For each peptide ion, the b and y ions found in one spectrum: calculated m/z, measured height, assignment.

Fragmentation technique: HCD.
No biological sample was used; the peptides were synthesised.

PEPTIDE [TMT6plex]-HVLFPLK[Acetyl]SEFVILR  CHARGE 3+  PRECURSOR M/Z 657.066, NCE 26
288.203 10 y2
290.194 14 b3++
363.729 24 b4++
401.287 11 y3
412.255 26 b5++
466.298 14 b2
553.850 26 b7++
579.382 35 b3
622.374 100 y10++
647.424 22 y5
695.908 26 y11++
726.450 100 b4
735.421 8 b10++
776.466 12 y6
863.499 72 y7
936.587 16 b6
1033.604 48 y8
1146.688 11 y9
1243.741 22 y10

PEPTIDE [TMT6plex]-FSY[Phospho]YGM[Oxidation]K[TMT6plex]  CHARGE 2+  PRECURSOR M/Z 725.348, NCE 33
376.276 68 y1
377.239 100 b1
464.271 31 b2
523.311 7 y2
537.232 1 y6++
580.333 13 y3
707.300 18 b3
743.396 9 y4
870.364 14 b4
927.385 11 b5
986.426 4 y5
1073.458 13 y6
1074.421 10 b6

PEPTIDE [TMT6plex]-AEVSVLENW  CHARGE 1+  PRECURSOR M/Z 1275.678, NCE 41
301.207 34 b1
430.250 100 b2
529.318 49 b3
616.350 83 b4
715.419 16 b5
828.503 6 b6
957.545 2 b7

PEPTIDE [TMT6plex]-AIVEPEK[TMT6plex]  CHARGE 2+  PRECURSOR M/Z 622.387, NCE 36
301.207 49 b1
376.276 31 y1
414.291 52 b2
505.318 4 y2
513.360 36 b3
602.371 100 y3
642.402 60 b4
731.414 26 y4
830.482 37 y5
868.498 8 b6
943.566 21 y6

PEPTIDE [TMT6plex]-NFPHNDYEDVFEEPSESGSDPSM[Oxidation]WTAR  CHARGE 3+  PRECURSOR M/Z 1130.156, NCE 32
175.119 2 y1
246.156 2 y2
344.213 3 b1
347.204 3 y3
363.200 2 b4++
420.222 4 b5++
432.705 1 y7++
477.735 15 b6++
491.282 8 b2
533.283 3 y4
559.267 9 b7++
588.334 1 b3
623.788 13 b8++
681.302 100 b9++
725.393 7 b4
730.836 37 b10++
762.325 7 y14++
804.370 8 b11++
839.436 3 b5
864.403 23 y7
868.891 14 b12++
933.413 7 b13++
954.463 5 b6
979.430 2 y8
1117.526 2 b7
1123.484 3 y10
1210.516 4 y11
1246.569 2 b8
1339.558 1 y12
1361.596 5 b9
1426.590 2 y13
1460.664 7 b10
1523.643 8 y14
1865.818 1 b13

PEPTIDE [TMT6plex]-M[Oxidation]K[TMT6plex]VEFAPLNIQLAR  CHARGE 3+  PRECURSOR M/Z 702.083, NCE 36
175.119 38 y1
246.156 6 y2
359.240 6 y3
367.735 5 b2++
377.206 3 b1
417.270 5 b3++
462.785 13 y8++
481.791 23 b4++
487.299 11 y4
498.303 2 y9++
555.325 18 b5++
590.844 33 b6++
600.383 11 y5
639.370 3 b7++
695.912 9 b8++
714.426 25 y6
752.934 28 b9++
809.476 6 b10++
827.510 20 y7
864.522 30 y13++
873.505 5 b11++
924.562 100 y8
930.047 1 b12++
962.575 4 b4
965.565 3 b13++
995.600 31 y9
1109.643 3 b5
1142.668 35 y10
1180.680 4 b6
1271.711 20 y11
1370.779 12 y12
1728.037 5 y13

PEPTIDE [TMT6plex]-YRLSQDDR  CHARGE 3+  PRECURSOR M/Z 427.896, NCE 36
175.119 83 y1
275.171 14 b2++
290.146 100 y2
331.713 2 b3++
375.229 7 b4++
405.173 10 y3
439.258 11 b5++
445.228 2 y7++
496.772 86 b6++
533.231 8 y4
554.285 37 b7++
620.263 35 y5
733.348 19 y6

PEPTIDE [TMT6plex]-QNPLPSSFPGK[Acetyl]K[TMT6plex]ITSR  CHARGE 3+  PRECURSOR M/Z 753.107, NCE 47
120.081 20 immonium F
175.119 13 y1
262.151 4 y2
358.229 48 b1
363.199 4 y3
472.272 100 b2
476.283 3 y4
569.324 14 b3
579.364 4 y8++
682.409 16 b4
788.456 2 y12++
833.541 1 y5
866.493 1 b6
953.525 1 b7
1060.668 2 y7
1157.720 7 y8
1304.789 1 y9
1575.906 3 y12

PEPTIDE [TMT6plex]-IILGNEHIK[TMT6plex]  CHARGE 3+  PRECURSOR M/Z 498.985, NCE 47
313.713 8 y3++
343.254 86 b1
376.276 100 y1
456.338 65 b2
489.360 58 y2
569.422 22 b3
626.444 29 b4
740.487 17 b5
869.529 6 b6
926.526 1 y6

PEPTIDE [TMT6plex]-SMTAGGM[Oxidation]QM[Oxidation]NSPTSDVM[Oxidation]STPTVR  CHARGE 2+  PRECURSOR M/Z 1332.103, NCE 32
175.119 47 y1
274.187 12 y2
448.243 24 b2
472.288 100 y4
549.290 41 b3
573.336 29 y5
620.328 53 b4
660.367 29 y6
677.349 24 b5
734.370 18 b6
807.403 12 y7
881.406 18 b7
906.471 65 y8
1009.464 18 b8
1021.498 12 y9
1108.530 12 y10
1306.631 29 y12
1357.575 12 b11
1393.663 12 y13

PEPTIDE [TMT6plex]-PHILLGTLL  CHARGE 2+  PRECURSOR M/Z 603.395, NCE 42
132.102 3 y1
245.186 9 y2
345.729 39 b4++
346.234 11 y3
402.271 8 b5++
430.781 6 b6++
464.282 100 b2
481.305 1 b7++
577.366 59 b3
690.450 33 b4
803.534 7 b5
860.556 7 b6
961.603 1 b7

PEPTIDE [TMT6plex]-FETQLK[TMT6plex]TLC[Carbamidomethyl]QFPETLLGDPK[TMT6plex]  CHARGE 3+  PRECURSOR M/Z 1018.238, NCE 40
376.276 12 y1
377.239 6 b1
473.328 100 y2
506.281 8 b2
588.355 2 y3
603.368 8 b6++
607.329 4 b3
645.377 5 y4
653.892 8 b7++
710.434 6 b8++
735.387 10 b4
758.461 3 y5
790.450 7 b9++
848.472 7 b5
854.479 12 b10++
871.545 1 y6
928.013 5 b11++
972.593 1 y7
1041.061 2 b13++
1198.688 3 y9
1205.729 4 b6
1306.777 2 b7
1419.861 2 b8
1579.892 1 b9

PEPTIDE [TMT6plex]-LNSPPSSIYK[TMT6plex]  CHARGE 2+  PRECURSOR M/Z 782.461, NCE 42
343.254 67 b1
376.276 63 y1
457.297 100 b2
510.800 9 y7++
539.339 73 y2
544.329 70 b3
641.382 4 b4
652.423 16 y3
739.455 20 y4
825.467 5 b6
826.487 19 y5
912.499 12 b7
923.540 36 y6
1020.593 43 y7
1025.583 7 b8
1107.625 6 y8
1188.646 4 b9
1221.668 5 y9